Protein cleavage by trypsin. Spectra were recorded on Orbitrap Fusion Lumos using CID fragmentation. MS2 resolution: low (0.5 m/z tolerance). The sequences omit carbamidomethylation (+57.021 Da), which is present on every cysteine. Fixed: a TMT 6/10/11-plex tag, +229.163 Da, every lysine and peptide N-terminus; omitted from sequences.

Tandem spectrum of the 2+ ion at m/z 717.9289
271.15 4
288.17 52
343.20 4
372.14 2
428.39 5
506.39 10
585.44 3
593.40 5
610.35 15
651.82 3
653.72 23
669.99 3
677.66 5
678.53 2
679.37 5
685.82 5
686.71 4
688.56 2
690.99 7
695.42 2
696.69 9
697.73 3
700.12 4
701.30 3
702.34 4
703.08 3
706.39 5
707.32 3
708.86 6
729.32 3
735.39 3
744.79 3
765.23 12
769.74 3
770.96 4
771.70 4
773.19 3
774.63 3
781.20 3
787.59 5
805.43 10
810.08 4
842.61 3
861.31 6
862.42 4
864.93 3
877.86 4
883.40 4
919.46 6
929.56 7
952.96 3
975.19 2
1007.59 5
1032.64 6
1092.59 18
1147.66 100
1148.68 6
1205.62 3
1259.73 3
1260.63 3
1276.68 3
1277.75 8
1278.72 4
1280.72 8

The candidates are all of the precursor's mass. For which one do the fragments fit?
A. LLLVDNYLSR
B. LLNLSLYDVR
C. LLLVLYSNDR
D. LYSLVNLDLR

Result: D, LYSLVNLDLR.

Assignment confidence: 0.99
Matched peaks: y2 +LR 288.17 | y6 729.32 | y7 +L 842.61 | y8 +S 929.56 | y9 +Y 1092.59 | b1 +L 343.20 | b2 +Y 506.39 | b3 +S 593.40 | b4 +L 706.39 | b5 +V 805.43 | b6 +N 919.46 | b7 +L 1032.64 | b8 +D 1147.66 | y2-NH3 271.15 | b4-H2O 688.56 | b8 isotope 1148.68